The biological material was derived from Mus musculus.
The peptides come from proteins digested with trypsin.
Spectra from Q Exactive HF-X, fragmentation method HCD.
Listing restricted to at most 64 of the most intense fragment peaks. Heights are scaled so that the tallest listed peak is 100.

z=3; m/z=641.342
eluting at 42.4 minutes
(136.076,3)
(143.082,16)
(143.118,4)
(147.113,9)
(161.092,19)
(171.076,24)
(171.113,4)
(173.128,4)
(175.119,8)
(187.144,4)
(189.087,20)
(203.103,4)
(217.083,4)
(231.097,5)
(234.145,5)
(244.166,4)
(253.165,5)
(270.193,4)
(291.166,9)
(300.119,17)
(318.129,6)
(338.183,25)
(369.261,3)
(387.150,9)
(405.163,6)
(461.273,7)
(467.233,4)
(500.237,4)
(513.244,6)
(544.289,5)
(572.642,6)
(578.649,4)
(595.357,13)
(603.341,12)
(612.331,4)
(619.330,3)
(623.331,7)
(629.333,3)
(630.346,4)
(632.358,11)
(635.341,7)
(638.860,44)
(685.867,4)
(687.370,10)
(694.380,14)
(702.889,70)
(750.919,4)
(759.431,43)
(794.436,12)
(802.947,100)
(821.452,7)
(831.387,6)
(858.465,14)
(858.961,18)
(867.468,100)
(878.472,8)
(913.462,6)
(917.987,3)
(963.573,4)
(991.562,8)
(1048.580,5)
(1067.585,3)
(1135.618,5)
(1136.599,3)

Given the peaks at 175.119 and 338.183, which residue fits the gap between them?
Delta = 163.064; match: tyrosine (Y) (residue mass 163.063).

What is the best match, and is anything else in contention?
- STESLQANVQRLKEYR (99%)

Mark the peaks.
{"y1": 175.12, "y2": 338.18, "y9^2+": 603.34, "y10^2+": 638.86, "y11^2+": 702.89, "y12^2+": 759.43, "y13^2+": 802.95, "y14^2+": 867.47, "y14^3+": 578.65, "y15^2+": 917.99, "y15^3+": 612.33, "b2": 189.09, "b3": 318.13, "b4": 405.16, "b8": 831.39, "y10-NH3^2+": 630.35, "y11-NH3^2+": 694.38, "y12-NH3^2+": 750.92, "y13-NH3^2+": 794.44, "y14-H2O^2+": 858.47, "y14-NH3^2+": 858.96, "b2-H2O": 171.08, "b3-H2O": 300.12, "b4-H2O": 387.15, "b5-H2O": 500.24, "a2": 161.09, "parent-H2O^3+": 635.34, "internal TE-CO": 203.10, "internal ES": 217.08, "internal TE": 231.10, "immonium Y": 136.08}
Apparently also in the isolation window: LRVPEPEGLGSK [z=2] - y1 147.11, y2 234.15, b2 270.19, y3 291.17, b3 369.26, y5 461.27, b5 595.36, y7 687.37, b7 821.45, b8 878.47, y9 913.46, b9 991.56, b10 1048.58, b11 1135.62